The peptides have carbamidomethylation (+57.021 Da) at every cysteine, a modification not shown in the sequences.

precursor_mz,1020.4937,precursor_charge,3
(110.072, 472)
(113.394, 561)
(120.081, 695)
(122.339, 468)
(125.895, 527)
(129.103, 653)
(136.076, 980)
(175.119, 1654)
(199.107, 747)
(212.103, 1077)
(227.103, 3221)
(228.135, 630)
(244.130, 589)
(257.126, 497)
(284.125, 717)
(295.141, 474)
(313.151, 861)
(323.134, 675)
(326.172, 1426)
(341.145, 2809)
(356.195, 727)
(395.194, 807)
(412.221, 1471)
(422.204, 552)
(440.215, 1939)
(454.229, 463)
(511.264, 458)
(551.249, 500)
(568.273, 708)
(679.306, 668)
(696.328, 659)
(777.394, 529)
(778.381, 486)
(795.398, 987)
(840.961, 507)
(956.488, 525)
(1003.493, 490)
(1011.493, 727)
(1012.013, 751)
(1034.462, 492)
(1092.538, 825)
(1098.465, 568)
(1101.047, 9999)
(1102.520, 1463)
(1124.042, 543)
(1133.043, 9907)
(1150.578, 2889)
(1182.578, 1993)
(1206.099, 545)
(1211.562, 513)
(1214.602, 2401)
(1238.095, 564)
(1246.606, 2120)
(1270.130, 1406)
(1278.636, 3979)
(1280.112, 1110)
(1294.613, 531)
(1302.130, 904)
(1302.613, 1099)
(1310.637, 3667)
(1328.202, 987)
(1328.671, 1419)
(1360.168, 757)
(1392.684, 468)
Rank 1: GGPEVQQVPAGERPLWFICSGM[Oxidation]GTQWR (high, 90%)
Formula: C135H203N39O39S2
Matched intensity: 79%
Bonds covered: 8 of 26
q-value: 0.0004
From protein: Fatty acid synthase (FASN, P49327)
Neutral mass: 3058.459 Da
Stretches of unproven order: G1-P3, P9-I18, C19-W26
Peak assignments:
- y1, 175.119
- y9, 1098.465
- y19++, 1133.043
- y20++, 1182.578
- y21++, 1246.606
- y22++, 1310.637
- y23++, 1360.168
- b3, 212.103
- b4, 341.145
- b5, 440.215
- b6, 568.273
- b7, 696.328
- b8, 795.398
- y16-H2O++, 1011.493
- y19-CH4SO++, 1101.047
- y19-H2O++, 1124.042
- y20-CH4SO++, 1150.578
- y21-CH4SO++, 1214.602
- y21-NH3++, 1238.095
- y22-CH4SO++, 1278.636
- y22-NH3++, 1302.130
- b4-H2O, 323.134
- b5-H2O, 422.204
- b6-NH3, 551.249
- b7-NH3, 679.306
- b8-H2O, 777.394
- b8-NH3, 778.381
- b11-NH3, 1003.493
- a4, 313.151
- a5, 412.221
- internal PE-CO, 199.107
- internal PE, 227.103
- internal VQ, 228.135
- internal QQ, 257.126
- internal GPE, 284.125
- internal PEV, 326.172
- internal VQQ, 356.195
- internal PEVQ, 454.229
- internal PAGER, 511.264
- immonium F, 120.081

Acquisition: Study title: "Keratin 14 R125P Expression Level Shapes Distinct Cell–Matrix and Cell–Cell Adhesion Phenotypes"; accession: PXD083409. In terms of species, the sample is from Homo sapiens. Experimental condition: material: integrin adhesion complexes from keratinocytes; time: 72 h culture; extract: DTBP-crosslinked integrin adhesion complex isolation, in-gel trypsin digestion. Digestion enzyme: trypsin. The instrument used was Q Exactive HF.